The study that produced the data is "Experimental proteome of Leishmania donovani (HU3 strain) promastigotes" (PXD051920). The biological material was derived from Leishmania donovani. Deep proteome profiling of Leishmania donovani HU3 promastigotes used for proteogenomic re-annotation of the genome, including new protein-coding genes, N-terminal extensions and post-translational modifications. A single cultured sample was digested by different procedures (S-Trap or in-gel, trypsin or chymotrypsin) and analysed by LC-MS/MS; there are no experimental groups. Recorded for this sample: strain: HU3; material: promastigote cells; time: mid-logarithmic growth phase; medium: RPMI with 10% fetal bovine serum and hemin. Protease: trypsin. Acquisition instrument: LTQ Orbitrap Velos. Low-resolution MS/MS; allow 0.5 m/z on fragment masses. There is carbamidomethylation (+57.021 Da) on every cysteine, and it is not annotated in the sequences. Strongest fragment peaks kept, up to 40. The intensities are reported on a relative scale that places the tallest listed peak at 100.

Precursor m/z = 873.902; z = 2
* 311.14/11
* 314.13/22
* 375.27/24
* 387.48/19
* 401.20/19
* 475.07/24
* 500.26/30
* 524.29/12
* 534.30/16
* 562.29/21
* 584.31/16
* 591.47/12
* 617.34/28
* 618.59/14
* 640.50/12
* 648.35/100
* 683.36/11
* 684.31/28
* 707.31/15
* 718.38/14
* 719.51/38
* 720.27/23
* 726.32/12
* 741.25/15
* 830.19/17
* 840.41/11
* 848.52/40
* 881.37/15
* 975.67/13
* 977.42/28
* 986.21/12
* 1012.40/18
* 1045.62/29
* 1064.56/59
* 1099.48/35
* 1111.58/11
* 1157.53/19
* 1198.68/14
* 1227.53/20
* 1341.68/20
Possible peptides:
1. YLENYSEEAGGSAASAK | 0.99
Mods: none
Theoretical neutral mass: 1745.7744 Da
Matched intensity: 44%
Cleavages seen: 9 of 16
Source protein: Short chain dehydrogenase family protein (CGC20_0400, A0A3S7X8Y7)
Residues: 183-199
Precursor neutral mass: 1745.789 Da
Fragment annotation:
534.30 y6
591.47 y7
648.35 y8
683.36 b5
719.51 y9
848.52 y10
881.37 b7-H2O
977.42 y11
1064.56 y12
1099.48 b9
1227.53 y13
1341.68 y14